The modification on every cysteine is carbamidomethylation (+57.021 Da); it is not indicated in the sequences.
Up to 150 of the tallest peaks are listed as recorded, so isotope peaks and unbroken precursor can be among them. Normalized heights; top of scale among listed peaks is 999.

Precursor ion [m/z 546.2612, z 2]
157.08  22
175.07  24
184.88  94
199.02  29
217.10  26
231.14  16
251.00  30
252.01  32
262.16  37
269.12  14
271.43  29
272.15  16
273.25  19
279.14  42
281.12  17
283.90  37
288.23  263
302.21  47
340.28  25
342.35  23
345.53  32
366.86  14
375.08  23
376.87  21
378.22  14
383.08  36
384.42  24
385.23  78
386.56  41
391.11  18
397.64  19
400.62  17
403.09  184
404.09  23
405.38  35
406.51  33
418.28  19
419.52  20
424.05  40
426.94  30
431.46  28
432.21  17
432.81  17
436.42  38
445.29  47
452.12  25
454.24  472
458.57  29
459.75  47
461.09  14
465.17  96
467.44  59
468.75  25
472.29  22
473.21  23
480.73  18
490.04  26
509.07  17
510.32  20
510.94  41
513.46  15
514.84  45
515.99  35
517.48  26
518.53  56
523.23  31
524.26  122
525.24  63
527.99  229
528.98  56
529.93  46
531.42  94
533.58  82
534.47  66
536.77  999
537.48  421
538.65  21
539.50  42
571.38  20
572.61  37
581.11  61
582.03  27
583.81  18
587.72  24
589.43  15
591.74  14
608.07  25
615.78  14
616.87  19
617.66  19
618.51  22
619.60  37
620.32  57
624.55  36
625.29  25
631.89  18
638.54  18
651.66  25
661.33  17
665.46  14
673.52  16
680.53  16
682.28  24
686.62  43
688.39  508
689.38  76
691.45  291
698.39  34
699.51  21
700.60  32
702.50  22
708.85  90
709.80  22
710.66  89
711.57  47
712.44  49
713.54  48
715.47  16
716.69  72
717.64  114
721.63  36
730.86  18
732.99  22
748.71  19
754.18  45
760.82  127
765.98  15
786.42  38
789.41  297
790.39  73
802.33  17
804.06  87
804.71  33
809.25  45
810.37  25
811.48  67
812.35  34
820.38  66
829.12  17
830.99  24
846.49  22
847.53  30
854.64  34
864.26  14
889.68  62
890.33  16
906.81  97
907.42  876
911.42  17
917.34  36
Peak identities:
ion	m/z
precursor-H2O^2+	536.77
y7	907.42
y7^2+	454.24
y5	691.45
y2	288.23
y3	403.09
b2	184.88
y4	531.42
y6	820.38
b8	917.34
y1	175.07
y3 iso1	404.09
Shortlist:
1) AISECQDLR (confidence 99%)
Modified residues: only the fixed ones
Elemental formula: C43H74N14O17S
Error: +0.1 ppm
Cleavages seen: 7 of 8
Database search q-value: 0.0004
Observed mass: 1090.508 Da
Order not shown by the fragments: A1-I2

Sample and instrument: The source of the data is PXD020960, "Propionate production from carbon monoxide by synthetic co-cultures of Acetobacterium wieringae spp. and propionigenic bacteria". The study's record names Acetobacterium wieringae and Anaerotignum neopropionicum DSM 3847. Sample details: strain: Acetobacterium wieringae strain JM + Anaerotignum neopropionicum DSM 3847; material: cell pellet; treatment: carbon monoxide with 20 mM acetate; medium: basal medium with 1 mM formate, 0.1 g/L yeast extract, 20 mM acetate, CO/N2/CO2 (50:30:20) headspace; time: day 15; extract: SDS lysate, in-gel trypsin digest; fraction: gel slice 2. Protein cleavage by trypsin. The instrument was LTQ Orbitrap, and the fragmentation method was CID. Fragment m/z values are accurate only to about 0.5.